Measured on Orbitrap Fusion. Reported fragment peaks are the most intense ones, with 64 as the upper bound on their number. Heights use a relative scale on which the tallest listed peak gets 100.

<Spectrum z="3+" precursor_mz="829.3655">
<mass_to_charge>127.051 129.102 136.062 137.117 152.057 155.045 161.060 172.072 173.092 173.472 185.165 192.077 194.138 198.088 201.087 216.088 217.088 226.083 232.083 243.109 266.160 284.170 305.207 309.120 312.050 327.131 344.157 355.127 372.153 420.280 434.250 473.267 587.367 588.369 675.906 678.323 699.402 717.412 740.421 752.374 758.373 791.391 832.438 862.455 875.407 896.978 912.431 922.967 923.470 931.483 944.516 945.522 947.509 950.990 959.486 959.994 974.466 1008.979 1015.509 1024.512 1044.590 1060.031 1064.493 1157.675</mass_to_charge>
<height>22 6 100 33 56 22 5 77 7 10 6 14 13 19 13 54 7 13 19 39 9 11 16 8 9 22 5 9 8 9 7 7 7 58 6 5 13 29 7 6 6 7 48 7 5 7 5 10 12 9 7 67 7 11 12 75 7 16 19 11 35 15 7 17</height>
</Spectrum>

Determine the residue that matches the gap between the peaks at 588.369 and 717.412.
Here the gap is 129.043, a match for glutamate (E) with its residue mass of 129.043.

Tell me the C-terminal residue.
Lysine (K).

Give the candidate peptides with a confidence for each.
GNAEGS[Phospho]S[Phospho]DEEGK[Label:13C(6)15N(2)]LVIDEPAK[Label:13C(6)15N(2)]EK[Label:13C(6)15N(2)] (high, 99%)

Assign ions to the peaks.
284.170 is y2, 420.280 is y3, 588.369 is y5, 717.412 is y6, 832.438 is y7, 945.522 is y8, 473.267 is y8^2, 1044.590 is y9, 1157.675 is y10, 675.906 is y12^2, 740.421 is y13^2, 862.455 is y15^2, 172.072 is b2, 243.109 is b3, 372.153 is b4, 137.117 is y1-H2O, 266.160 is y2-H2O, 699.402 is y6-H2O, 896.978 is y16-H3PO4^2, 1008.979 is y18-H3PO4^2, 155.045 is b2-NH3, 226.083 is b3-NH3, 355.127 is b4-NH3, 344.157 is a4, 173.092 is int AE-CO, 194.138 is int GK[Label:13C(6)15N(2)], 201.087 is int AE, 305.207 is int PAK[Label:13C(6)15N(2)], 434.250 is int EPAK[Label:13C(6)15N(2)]

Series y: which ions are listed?
y2, y3, y5, y6, y7, y8, y9, y10, y12, y13 and y15.

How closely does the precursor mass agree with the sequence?
With a calculated m/z of 829.3648, the error comes to +0.9 ppm.

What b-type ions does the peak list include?
b2, b3 and b4.

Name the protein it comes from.
Hepatoma-derived growth factor (HDGF, P51858), residues 127 to 148.